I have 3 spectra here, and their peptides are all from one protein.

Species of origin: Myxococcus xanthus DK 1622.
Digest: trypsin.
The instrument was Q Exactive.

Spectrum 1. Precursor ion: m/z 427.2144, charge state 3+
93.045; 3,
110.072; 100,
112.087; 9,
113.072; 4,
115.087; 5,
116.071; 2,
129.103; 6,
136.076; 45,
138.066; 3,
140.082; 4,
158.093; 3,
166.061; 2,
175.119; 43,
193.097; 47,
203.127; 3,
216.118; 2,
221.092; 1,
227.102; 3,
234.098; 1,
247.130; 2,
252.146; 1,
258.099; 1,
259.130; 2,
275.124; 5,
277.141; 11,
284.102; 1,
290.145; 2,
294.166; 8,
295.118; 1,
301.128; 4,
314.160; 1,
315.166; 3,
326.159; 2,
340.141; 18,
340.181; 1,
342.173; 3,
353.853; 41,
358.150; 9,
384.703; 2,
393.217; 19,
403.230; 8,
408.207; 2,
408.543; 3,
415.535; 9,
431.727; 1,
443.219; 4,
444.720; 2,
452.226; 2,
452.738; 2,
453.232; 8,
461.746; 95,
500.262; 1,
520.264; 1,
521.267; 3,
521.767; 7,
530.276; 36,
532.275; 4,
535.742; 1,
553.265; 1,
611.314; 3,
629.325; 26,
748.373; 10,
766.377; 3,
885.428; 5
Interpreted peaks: 110.07 = immonium H | 112.09 = immonium R-NH3 | 136.08 = immonium Y | 158.09 = y1-NH3 | 175.12 = y1 | 193.10 = a2 | 221.09 = b2 | 227.10 = int(PE) | 247.13 = int(HH-CO) | 275.12 = int(HH) | 290.15 = y2 | 294.17 = int(HR) | 301.13 = int(YH) | 315.17 = y5++ | 326.16 = b5++ | 340.14 = b3-H2O | 353.85 = y8+++ | 358.15 = b3 | 384.70 = y6-NH3++ | 393.22 = y6++ | 403.23 = y3 | 408.21 = y9+++ | 408.54 = y9+++ isotope | 452.74 = y7-H2O++ | 453.23 = y7-NH3++ | 461.75 = y7++ | 520.26 = int(HRPE) | 521.27 = y8-H2O++ | 521.77 = y8-NH3++ | 530.28 = y8++ | 532.28 = y4 | 553.27 = b9++ | 611.31 = y5-H2O | 629.33 = y5
Potential peptides:
- GYHHRPELDR [99%]

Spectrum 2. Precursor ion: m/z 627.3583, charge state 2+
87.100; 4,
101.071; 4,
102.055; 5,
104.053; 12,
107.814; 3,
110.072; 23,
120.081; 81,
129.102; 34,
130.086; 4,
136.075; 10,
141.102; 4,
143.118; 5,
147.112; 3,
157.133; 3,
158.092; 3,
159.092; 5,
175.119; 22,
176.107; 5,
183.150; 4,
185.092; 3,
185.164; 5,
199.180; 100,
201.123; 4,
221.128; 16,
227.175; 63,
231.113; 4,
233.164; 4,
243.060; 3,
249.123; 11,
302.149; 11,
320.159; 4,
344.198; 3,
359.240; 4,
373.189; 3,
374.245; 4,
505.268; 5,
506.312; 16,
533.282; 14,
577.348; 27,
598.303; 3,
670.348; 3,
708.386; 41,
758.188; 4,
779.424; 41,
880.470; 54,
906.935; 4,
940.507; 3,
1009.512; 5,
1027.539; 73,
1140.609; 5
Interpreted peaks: 104.05 = immonium M | 120.08 = immonium F | 158.09 = y1-NH3 | 175.12 = y1 | 199.18 = a2 | 221.13 = int(FT-CO) | 227.18 = b2 | 231.11 = int(FT-H2O) | 249.12 = int(FT) | 302.15 = int(FTA-H2O) | 320.16 = int(FTA) | 359.24 = y3 | 374.25 = b3 | 505.27 = y9-H2O++ | 506.31 = y4 | 577.35 = y5 | 708.39 = y6 | 779.42 = y7 | 880.47 = y8 | 1027.54 = y9
Potential peptides:
- LLFTAMAFLAR [99%]

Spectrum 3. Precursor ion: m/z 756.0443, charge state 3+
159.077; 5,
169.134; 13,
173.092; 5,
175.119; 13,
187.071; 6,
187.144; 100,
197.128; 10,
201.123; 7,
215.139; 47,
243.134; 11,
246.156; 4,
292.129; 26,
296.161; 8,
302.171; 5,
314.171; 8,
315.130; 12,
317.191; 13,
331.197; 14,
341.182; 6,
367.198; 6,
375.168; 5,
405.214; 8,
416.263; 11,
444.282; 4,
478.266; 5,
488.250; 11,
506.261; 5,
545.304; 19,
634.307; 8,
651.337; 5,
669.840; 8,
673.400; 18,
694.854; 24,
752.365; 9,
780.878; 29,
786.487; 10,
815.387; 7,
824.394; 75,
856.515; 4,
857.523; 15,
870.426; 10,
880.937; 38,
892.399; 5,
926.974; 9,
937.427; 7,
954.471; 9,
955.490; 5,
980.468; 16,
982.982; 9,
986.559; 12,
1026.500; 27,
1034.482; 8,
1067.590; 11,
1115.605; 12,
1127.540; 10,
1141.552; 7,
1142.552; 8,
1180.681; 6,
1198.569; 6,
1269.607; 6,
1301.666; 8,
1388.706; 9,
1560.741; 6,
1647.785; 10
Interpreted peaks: 159.08 = int(GE-CO) | 175.12 = y1 | 187.07 = int(GE) | 187.14 = a2 | 197.13 = b2-H2O | 201.12 = int(LS) | 215.14 = b2 | 246.16 = y2 | 292.13 = int(SGF) | 296.16 = int(EAL-H2O) | 302.17 = b3 | 314.17 = int(EAL) | 317.19 = y3 | 341.18 = b4-H2O | 405.21 = int(LSGF) | 416.26 = y4 | 478.27 = a5 | 488.25 = b5-H2O | 506.26 = b5 | 545.30 = y5 | 651.34 = y12++ | 673.40 = y6 | 694.85 = y13++ | 752.37 = y14++ | 780.88 = y15++ | 786.49 = y7 | 815.39 = y16-H2O++ | 824.39 = y16++ | 857.52 = y8 | 880.94 = y17++ | 954.47 = y18++ | 982.98 = y19++ | 986.56 = y9 | 1026.50 = y20++ | 1115.61 = y10 | 1301.67 = y12 | 1388.71 = y13 | 1560.74 = y15 | 1647.79 = y16
Potential peptides:
- TLSGFLSGDSGEEEALKEVAAR [99%]
Likely also present: RIEVLLMPDLPSK [z=2] - 331.20 = y3 | 444.28 = y4 | 1067.59 = b9 | 1180.68 = b10

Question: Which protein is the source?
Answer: Non-ribosomal peptide synthetase (MXAN_2796, Q1D8L0).